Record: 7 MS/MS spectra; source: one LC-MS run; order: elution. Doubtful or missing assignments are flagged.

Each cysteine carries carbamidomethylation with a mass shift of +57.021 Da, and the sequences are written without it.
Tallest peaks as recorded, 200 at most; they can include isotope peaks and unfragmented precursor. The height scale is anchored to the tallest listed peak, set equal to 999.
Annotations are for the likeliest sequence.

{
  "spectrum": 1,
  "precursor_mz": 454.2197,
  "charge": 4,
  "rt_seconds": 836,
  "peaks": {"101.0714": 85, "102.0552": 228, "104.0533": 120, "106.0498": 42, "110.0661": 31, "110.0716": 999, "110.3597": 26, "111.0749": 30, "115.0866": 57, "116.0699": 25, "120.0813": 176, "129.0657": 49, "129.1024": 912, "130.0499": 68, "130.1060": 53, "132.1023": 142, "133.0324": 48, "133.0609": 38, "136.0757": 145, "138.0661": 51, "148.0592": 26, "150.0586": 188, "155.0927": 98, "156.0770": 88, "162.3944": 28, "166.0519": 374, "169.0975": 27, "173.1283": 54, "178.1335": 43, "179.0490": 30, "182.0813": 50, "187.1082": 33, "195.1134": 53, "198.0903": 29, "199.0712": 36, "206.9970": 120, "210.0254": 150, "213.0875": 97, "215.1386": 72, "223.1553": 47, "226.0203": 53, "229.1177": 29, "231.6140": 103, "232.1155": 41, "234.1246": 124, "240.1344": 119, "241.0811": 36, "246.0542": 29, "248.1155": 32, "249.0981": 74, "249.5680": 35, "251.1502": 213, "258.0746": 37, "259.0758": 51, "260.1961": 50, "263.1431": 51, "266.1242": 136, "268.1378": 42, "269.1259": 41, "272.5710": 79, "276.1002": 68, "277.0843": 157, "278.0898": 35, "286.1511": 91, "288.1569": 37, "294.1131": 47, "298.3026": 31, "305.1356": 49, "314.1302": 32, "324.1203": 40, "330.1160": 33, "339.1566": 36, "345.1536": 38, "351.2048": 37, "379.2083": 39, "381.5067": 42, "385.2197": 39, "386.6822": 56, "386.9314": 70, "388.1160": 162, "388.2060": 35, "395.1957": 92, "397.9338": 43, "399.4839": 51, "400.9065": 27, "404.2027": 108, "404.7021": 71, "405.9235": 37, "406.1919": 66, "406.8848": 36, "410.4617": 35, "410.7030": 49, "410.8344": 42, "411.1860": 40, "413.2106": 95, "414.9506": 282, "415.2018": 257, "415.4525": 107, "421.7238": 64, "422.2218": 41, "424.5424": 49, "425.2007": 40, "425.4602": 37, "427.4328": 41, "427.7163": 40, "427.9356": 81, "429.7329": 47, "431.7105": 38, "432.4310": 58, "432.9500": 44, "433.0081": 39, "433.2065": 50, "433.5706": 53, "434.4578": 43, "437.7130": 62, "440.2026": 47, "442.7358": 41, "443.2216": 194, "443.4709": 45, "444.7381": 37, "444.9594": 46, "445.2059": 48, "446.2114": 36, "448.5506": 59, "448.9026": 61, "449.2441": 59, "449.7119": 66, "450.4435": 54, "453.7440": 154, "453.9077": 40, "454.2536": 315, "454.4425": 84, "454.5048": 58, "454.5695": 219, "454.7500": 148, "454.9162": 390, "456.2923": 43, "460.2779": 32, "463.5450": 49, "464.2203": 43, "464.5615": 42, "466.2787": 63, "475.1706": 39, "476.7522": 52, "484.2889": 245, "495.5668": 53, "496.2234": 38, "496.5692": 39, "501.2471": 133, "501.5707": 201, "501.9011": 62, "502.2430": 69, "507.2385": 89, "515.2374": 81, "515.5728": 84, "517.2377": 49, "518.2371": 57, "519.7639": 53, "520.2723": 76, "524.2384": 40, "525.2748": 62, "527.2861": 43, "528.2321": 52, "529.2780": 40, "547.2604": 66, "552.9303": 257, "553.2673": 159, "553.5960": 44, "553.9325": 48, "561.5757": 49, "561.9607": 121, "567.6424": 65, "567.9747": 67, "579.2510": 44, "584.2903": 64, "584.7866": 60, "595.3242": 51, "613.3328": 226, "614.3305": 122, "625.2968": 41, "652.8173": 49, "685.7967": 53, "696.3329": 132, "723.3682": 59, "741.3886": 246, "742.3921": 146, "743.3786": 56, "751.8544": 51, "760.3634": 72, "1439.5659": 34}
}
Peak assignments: none
ID: unidentified
Measured neutral mass: 1812.850 Da

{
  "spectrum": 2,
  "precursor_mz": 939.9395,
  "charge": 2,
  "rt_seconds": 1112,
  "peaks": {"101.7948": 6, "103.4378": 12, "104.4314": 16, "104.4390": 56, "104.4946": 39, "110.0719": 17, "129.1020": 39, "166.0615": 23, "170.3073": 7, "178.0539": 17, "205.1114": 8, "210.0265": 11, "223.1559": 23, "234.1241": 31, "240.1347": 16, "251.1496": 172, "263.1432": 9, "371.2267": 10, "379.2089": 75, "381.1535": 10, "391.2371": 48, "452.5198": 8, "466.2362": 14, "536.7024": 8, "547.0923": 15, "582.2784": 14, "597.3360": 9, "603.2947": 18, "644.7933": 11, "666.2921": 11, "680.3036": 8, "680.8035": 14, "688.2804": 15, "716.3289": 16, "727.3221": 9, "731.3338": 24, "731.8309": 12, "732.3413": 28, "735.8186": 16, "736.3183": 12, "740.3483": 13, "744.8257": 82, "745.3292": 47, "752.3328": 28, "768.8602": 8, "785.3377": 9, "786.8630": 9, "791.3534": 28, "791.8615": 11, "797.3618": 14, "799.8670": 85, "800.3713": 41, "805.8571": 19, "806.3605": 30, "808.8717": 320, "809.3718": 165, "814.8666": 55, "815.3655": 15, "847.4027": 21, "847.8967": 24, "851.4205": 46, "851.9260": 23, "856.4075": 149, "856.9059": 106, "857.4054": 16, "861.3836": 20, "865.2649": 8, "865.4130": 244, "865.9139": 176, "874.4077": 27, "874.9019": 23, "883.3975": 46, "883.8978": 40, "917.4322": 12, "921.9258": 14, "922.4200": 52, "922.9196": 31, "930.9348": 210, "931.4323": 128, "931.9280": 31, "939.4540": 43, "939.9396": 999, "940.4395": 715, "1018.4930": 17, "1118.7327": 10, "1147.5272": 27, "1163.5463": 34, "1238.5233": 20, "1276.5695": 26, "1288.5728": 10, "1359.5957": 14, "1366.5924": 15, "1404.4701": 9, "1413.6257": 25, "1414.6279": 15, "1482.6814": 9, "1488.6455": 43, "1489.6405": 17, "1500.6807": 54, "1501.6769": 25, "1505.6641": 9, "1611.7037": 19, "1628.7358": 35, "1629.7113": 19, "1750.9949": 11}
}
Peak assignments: none
ID: no confident match
Measured neutral mass: 1877.864 Da

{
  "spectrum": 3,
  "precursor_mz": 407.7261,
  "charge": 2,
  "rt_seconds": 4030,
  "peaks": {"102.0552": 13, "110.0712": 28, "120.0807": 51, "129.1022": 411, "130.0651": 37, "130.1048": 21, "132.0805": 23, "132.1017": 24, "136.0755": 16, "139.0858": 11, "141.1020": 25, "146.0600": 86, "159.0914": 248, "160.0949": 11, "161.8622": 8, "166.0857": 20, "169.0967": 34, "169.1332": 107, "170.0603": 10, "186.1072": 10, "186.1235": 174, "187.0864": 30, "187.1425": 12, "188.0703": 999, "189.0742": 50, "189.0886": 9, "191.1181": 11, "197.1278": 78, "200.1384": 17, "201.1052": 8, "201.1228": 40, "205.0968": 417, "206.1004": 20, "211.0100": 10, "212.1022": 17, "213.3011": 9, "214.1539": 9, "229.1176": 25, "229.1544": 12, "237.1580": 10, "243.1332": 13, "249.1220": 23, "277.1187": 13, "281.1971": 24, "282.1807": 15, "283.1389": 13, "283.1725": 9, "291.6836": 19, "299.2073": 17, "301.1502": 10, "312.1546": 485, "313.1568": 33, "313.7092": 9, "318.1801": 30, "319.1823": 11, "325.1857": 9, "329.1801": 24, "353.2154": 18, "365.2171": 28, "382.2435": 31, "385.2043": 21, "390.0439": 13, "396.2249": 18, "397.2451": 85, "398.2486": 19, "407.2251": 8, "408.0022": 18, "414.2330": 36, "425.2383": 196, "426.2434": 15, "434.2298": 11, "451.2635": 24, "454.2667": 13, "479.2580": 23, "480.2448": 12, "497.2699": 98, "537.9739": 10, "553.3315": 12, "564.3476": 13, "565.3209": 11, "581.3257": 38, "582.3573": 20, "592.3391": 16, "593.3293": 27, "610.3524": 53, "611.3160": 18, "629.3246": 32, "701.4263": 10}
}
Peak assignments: 205.0968 = y1 +W, 318.1801 = y2 +I, 629.3246 = y5 +PVD, 186.1235 = b2 +GK, 283.1725 = b3 +P, 382.2435 = b4 +V, 497.2699 = b5 +D, 610.3524 = b6 +I, 187.0864 = y1-H2O, 611.3160 = y5-H2O, 169.0967 = b2-NH3, 365.2171 = b4-NH3, 479.2580 = b5-H2O, 480.2448 = b5-NH3, 592.3391 = b6-H2O, 593.3293 = b6-NH3, 582.3573 = a6, 312.1546 = int. PVD, 425.2383 = int. PVDI, 159.0914 = Imm-W, 160.0949 = Imm-W iso1, 206.1004 = y1 iso1, 313.1568 = int. PVD iso1, 319.1823 = y2 iso1, 426.2434 = int. PVDI iso1
ID: GKPVDIW 0.35; else GKPVDLW 0.35
These differ only by I and L, which have the same mass.
Measured neutral mass: 813.438 Da

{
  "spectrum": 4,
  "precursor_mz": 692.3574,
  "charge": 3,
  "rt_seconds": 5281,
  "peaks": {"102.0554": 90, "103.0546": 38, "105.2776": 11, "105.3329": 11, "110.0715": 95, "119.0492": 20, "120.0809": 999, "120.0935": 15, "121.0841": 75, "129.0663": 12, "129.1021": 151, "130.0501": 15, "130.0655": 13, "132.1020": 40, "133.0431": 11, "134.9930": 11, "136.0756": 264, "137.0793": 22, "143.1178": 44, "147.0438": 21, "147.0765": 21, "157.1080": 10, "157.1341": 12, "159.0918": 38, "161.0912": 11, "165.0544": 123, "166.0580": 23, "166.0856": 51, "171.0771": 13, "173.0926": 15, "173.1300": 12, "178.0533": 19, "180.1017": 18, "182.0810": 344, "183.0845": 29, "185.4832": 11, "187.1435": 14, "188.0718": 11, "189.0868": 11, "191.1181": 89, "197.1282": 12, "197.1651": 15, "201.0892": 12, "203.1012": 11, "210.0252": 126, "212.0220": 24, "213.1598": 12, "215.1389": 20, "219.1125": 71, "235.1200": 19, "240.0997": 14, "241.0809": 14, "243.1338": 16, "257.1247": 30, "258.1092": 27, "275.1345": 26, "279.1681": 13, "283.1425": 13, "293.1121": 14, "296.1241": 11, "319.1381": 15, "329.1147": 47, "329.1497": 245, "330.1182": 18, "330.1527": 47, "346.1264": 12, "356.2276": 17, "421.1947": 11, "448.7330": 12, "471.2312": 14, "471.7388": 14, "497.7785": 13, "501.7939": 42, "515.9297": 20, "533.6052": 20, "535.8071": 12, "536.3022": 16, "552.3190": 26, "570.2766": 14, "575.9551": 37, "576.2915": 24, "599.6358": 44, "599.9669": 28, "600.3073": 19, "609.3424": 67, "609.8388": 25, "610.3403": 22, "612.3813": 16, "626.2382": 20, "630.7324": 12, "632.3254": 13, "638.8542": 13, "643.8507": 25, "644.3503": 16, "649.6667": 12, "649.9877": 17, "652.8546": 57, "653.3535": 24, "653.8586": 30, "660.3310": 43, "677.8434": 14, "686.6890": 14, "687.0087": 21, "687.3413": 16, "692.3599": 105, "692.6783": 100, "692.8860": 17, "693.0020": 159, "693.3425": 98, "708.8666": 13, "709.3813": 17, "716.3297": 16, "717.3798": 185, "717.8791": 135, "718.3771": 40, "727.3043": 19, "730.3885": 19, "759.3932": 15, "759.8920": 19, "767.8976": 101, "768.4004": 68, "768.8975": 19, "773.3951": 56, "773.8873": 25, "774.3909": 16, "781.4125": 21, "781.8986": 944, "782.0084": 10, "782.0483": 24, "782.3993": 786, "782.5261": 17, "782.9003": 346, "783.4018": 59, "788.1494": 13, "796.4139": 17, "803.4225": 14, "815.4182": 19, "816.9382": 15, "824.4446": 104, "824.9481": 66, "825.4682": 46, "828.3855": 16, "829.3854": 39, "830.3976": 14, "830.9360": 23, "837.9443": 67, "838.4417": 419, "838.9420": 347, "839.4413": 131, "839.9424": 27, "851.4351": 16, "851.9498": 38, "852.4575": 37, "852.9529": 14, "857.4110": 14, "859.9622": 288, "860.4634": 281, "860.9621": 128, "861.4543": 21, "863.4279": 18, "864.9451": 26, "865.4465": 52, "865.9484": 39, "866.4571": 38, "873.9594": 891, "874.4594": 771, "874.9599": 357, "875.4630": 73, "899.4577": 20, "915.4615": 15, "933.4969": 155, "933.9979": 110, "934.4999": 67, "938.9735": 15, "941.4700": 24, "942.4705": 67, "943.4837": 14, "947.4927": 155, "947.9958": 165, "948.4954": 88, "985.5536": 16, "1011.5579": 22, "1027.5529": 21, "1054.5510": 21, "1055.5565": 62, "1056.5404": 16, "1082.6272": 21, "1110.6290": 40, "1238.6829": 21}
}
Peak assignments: 182.0810 = y1 +Y, 329.1497 = y2 +F, 501.7939 = b8^2, 552.3190 = b9^2 +T, 609.3424 = b10^2 +N, 652.8546 = b11^2 +S, 717.3798 = b12^2 +E, 781.8986 = b13^2 +E, 838.4417 = b14^2 +I, 873.9594 = b15^2 +A, 947.4927 = b16^2 +F, 759.3932 = b6-NH3, 985.5536 = b8-NH3, 643.8507 = b11-H2O^2, 708.8666 = b12-NH3^2, 865.4465 = b15-NH3^2, 938.9735 = b16-NH3^2, 692.3599 = parent^3, 187.1435 = int. IT-CO, 191.1181 = int. AF-CO, 197.1282 = int. IT-H2O, 215.1389 = int. IT, 219.1125 = int. AF, 243.1338 = int. EI, 346.1264 = int. SEE, 102.0554 = Imm-E, 120.0809 = Imm-F, 136.0756 = Imm-Y, 121.0841 = Imm-F iso1, 137.0793 = Imm-Y iso1, 183.0845 = y1 iso1, 330.1527 = y2 iso1, 609.8388 = b10^2 iso1, 610.3403 = b10^2 iso2, 644.3503 = b11-H2O^2 iso1, 653.3535 = b11^2 iso1, 653.8586 = b11^2 iso2, 717.8791 = b12^2 iso1, 718.3771 = b12^2 iso2, 782.3993 = b13^2 iso1, 782.9003 = b13^2 iso2, 783.4018 = b13^2 iso3, 838.9420 = b14^2 iso1, 839.4413 = b14^2 iso2, 839.9424 = b14^2 iso3, 865.9484 = b15-NH3^2 iso1, 866.4571 = b15-NH3^2 iso2, 874.4594 = b15^2 iso1, 874.9599 = b15^2 iso2, 875.4630 = b15^2 iso3, 947.9958 = b16^2 iso1, 948.4954 = b16^2 iso2
ID: RYVNSRLITNSEEIAFY 0.98
Elemental formula: C93H143N25O29; Theoretical neutral mass: 2074.0484 Da; Organism: Homo sapiens; Measured neutral mass: 2074.050 Da

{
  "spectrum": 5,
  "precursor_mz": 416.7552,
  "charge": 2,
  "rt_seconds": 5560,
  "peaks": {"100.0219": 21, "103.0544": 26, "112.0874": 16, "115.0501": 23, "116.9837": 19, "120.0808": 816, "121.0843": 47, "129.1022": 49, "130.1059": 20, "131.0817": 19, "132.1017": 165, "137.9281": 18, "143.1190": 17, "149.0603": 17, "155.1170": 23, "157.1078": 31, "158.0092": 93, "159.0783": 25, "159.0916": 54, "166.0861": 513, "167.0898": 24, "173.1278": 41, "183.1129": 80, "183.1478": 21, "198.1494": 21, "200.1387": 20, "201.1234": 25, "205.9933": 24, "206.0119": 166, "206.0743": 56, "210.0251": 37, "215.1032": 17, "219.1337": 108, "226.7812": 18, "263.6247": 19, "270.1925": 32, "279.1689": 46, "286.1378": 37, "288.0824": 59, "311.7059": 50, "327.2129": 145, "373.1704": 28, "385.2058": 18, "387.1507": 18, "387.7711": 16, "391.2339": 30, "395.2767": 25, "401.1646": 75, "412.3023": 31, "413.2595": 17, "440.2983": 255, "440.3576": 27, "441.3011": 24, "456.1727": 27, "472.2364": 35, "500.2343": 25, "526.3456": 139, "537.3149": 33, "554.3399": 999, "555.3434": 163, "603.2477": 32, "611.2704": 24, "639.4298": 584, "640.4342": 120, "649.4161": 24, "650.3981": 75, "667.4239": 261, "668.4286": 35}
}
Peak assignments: 166.0861 = y1 +F, 279.1689 = y2 +L, 270.1925 = b2 +RI, 327.2129 = b3 +G, 440.2983 = b4 +L, 554.3399 = b5 +N, 667.4239 = b6 +L, 537.3149 = b5-NH3, 649.4161 = b6-H2O, 650.3981 = b6-NH3, 412.3023 = a4, 526.3456 = a5, 639.4298 = a6, 112.0874 = Imm-R-NH3, 120.0808 = Imm-F, 121.0843 = Imm-F iso1, 167.0898 = y1 iso1, 441.3011 = b4 iso1, 555.3434 = b5 iso1, 640.4342 = a6 iso1, 668.4286 = b6 iso1
ID: RIGLNLF 0.85
Elemental formula: C39H65N11O9; Theoretical neutral mass: 831.4967 Da; Measured neutral mass: 831.496 Da

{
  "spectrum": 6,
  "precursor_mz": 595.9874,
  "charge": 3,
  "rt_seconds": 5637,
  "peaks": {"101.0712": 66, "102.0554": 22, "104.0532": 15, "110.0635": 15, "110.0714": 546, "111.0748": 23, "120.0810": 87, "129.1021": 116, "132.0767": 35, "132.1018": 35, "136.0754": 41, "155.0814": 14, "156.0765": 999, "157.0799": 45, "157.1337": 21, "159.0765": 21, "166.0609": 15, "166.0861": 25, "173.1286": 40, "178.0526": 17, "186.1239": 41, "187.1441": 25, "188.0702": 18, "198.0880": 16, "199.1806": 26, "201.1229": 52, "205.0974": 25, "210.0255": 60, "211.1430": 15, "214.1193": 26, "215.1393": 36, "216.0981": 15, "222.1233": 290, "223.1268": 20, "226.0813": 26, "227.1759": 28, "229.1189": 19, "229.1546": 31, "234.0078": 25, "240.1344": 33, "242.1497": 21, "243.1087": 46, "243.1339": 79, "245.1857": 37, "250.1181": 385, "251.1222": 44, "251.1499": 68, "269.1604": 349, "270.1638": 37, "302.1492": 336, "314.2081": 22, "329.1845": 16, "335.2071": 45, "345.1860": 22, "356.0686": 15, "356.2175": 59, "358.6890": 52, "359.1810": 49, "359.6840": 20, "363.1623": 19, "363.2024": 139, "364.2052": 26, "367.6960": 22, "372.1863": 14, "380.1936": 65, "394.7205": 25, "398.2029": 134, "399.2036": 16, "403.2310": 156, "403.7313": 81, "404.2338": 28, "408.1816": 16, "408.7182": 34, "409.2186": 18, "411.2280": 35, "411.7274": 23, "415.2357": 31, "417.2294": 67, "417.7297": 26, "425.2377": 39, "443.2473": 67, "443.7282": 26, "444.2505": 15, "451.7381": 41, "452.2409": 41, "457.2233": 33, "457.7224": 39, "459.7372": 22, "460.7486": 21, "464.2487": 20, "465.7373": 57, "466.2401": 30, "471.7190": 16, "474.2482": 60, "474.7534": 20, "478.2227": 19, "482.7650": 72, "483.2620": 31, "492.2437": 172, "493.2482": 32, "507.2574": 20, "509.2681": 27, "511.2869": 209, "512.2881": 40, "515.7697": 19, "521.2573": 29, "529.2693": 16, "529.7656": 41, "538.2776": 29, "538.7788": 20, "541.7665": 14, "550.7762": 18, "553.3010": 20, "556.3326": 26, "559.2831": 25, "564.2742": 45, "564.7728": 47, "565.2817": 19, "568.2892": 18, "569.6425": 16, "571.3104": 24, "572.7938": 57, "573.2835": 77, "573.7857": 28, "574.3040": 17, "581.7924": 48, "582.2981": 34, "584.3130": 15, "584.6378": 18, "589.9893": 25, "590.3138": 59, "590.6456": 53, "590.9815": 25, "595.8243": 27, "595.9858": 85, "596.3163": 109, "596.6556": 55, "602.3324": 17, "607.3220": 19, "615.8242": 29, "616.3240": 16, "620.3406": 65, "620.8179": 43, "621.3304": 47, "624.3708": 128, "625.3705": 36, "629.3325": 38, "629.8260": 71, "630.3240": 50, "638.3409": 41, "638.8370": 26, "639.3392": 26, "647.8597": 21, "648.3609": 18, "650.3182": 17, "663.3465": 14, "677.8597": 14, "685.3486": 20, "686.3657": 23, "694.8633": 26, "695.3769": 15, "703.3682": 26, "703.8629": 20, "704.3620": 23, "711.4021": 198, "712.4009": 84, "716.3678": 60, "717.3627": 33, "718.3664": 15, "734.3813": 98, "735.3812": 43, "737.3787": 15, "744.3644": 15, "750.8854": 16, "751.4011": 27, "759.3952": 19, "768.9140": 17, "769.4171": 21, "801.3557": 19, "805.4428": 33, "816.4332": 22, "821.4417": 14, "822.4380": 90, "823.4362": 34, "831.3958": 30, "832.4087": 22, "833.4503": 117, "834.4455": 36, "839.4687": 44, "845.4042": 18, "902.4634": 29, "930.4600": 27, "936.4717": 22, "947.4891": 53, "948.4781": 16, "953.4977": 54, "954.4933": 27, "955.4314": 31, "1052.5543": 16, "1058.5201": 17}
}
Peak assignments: none
ID: no confident match
Measured neutral mass: 1784.940 Da

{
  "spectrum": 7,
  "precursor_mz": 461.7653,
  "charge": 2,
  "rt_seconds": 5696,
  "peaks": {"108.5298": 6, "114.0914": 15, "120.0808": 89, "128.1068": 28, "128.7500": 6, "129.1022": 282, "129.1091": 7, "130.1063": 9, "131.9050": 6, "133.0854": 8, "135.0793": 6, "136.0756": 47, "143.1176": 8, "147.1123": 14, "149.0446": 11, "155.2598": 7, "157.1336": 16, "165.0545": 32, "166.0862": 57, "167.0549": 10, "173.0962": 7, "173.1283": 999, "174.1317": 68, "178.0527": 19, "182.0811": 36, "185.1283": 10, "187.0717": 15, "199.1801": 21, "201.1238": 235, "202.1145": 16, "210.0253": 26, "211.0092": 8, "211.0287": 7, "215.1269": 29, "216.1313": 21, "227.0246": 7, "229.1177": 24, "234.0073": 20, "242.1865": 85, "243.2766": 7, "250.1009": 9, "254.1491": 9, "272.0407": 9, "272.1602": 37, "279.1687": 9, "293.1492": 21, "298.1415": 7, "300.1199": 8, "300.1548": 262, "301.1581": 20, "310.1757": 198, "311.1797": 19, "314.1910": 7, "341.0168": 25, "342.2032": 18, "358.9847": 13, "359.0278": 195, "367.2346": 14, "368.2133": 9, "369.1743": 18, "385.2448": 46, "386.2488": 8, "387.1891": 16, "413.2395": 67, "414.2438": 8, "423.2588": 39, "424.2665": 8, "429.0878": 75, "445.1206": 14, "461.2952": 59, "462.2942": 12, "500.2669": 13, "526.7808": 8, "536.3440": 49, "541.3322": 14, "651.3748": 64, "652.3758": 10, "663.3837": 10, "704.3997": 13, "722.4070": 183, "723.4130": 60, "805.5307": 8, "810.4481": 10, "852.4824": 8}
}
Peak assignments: 182.0811 = y1 +Y, 310.1757 = y2 +K, 423.2588 = y3 +L, 536.3440 = y4 +L, 651.3748 = y5 +D, 722.4070 = y6 +A, 201.1238 = b2 +SL, 272.1602 = b3 +A, 387.1891 = b4 +D, 500.2669 = b5 +L, 293.1492 = y2-NH3, 704.3997 = y6-H2O, 254.1491 = b3-H2O, 369.1743 = b4-H2O, 173.1283 = a2, 157.1336 = int. LA-CO, 185.1283 = int. LA, 187.0717 = int. AD, 229.1177 = int. DL, 242.1865 = int. LK, 300.1548 = int. LAD, 342.2032 = int. DLL, 413.2395 = int. LADL, 136.0756 = Imm-Y, 174.1317 = a2 iso1, 301.1581 = int. LAD iso1, 311.1797 = y2 iso1, 414.2438 = int. LADL iso1, 424.2665 = y3 iso1, 652.3758 = y5 iso1, 723.4130 = y6 iso1
ID: SLADLLKY 0.99
Elemental formula: C43H71N9O13; Theoretical neutral mass: 921.5171 Da; Organism: Homo sapiens; Measured neutral mass: 921.516 Da

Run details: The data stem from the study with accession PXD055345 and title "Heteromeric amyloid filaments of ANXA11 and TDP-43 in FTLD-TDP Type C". Organism(s): Homo sapiens. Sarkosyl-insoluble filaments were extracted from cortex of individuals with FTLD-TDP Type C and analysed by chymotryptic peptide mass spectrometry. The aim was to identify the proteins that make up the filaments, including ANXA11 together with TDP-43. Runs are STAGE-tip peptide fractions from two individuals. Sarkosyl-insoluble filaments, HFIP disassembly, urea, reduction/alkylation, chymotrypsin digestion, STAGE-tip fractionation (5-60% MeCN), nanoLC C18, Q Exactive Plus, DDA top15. Recorded for this sample: material: prefrontal cortex, sarkosyl-insoluble filament extract; clinical group: FTLD-TDP type C; extract: sarkosyl-insoluble, chymotrypsin digest; fraction: 1. Digestion: chymotrypsin. Fragmentation was carried out by HCD, with Q Exactive Plus as the instrument.